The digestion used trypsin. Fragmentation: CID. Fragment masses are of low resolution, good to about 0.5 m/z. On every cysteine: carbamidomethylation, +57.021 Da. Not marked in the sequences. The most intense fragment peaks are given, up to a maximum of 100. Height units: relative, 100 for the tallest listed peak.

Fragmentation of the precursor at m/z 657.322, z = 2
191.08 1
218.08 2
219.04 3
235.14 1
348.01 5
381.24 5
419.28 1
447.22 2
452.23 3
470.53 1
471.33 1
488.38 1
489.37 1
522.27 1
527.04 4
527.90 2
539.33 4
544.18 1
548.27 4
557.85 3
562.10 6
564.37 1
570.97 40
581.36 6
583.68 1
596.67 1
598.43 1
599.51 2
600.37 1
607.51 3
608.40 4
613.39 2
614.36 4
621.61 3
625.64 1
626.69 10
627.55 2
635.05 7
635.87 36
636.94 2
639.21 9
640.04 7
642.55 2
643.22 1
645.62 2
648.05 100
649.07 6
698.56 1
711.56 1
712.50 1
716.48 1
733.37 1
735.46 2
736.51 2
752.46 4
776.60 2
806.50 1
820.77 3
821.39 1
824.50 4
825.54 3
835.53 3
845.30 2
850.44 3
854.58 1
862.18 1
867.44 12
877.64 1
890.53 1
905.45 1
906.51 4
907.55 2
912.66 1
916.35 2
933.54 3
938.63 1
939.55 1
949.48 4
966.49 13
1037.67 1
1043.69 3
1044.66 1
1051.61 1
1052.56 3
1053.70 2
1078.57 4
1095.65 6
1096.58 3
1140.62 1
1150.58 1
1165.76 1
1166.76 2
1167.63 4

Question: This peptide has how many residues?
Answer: Length: 11 residues.

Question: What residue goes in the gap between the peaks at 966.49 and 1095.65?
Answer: A residue mass of 129.04, that of glutamate (E), matches the observed gap of 129.16.

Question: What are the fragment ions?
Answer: 381.24 = y3 | 452.23 = y4 | 581.36 = y5 | 752.46 = y6 | 867.44 = y7 | 966.49 = y8 | 1095.65 = y9 | 548.27 = y9++ | 219.04 = b2 | 447.22 = b4 | 933.54 = b8 | 1167.63 = b10 | 850.44 = y7-NH3 | 949.48 = y8-NH3 | 648.05 = precursor-H2O++

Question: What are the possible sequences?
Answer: AFEVDK[+43.0058]EAYAK
Probability correct: 90%

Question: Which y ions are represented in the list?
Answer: y3, y4, y5, y6, y7, y8 and y9.